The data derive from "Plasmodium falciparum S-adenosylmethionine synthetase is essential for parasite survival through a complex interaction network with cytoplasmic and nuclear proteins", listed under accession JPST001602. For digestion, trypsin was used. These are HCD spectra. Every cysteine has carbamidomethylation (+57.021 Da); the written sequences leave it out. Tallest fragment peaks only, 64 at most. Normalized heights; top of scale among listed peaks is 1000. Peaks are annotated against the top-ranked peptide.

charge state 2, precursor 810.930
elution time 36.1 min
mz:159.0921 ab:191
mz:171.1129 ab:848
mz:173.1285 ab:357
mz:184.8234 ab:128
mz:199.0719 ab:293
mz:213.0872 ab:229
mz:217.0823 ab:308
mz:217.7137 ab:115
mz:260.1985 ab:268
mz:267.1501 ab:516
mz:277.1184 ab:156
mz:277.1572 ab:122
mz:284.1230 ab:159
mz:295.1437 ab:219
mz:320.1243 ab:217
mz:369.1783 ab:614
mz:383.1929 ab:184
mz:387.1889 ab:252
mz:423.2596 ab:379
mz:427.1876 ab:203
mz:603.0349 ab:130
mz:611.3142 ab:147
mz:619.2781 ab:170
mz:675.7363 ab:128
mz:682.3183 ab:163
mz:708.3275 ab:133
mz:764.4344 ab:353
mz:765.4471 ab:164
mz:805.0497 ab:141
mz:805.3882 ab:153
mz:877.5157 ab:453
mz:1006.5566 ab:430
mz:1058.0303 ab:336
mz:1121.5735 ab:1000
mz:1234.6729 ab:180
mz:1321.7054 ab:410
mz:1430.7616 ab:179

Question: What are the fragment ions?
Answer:
171.1129 b2+
199.0719 internal-ES-H2O
217.0823 internal-ES
260.1985 y2+
277.1572 internal-LY
369.1783 b4-H2O+
387.1889 b4+
423.2596 y3+
764.4344 y6+
877.5157 y7+
1006.5566 y8+
1121.5735 y9+
1234.6729 y10+
1321.7054 y11+

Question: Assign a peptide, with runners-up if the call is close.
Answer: GLESIDELNNLYLK - almost certain